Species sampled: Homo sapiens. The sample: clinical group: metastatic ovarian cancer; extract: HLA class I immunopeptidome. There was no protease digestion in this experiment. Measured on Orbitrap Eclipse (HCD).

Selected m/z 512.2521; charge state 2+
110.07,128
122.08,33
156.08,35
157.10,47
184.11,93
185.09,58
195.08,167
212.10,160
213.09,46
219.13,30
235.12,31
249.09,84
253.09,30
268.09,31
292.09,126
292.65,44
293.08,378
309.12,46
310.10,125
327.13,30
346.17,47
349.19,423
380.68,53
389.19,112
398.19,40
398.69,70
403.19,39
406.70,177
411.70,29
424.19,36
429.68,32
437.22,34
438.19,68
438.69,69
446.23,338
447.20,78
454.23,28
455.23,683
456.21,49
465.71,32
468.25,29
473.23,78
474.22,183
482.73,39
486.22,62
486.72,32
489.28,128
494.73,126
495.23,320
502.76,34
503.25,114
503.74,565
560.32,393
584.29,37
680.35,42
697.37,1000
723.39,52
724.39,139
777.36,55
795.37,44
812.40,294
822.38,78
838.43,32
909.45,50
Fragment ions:
m/z 110.07: immonium H
m/z 184.11: a2
m/z 185.09: internal PD-28
m/z 195.08: b2-17
m/z 212.10: b2
m/z 213.09: internal PD
m/z 219.13: y2
m/z 253.09: internal DH
m/z 309.12: b3-18
m/z 310.10: b3-17
m/z 327.13: b3
m/z 346.17: b6^2
m/z 349.19: y6^2
m/z 398.19: y7-17^2
m/z 403.19: b7^2
m/z 406.70: y7^2
m/z 438.19: b8-17^2
m/z 446.23: y8-18^2
m/z 455.23: y8^2
m/z 489.28: y4
m/z 503.25: precursor-18^2
m/z 503.74: precursor-17^2
m/z 560.32: y5
m/z 680.35: y6-17
m/z 697.37: y6
m/z 795.37: y7-17
m/z 812.40: y7
m/z 909.45: y8
Peptide: NPDHARNSL (0.99)
Chemical formula: C41H66N16O15
Mass error: +0.3 ppm
Matched intensity: 66%
Bond coverage: 7 of 8
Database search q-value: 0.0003
Residues whose order the peaks leave open: S8-L9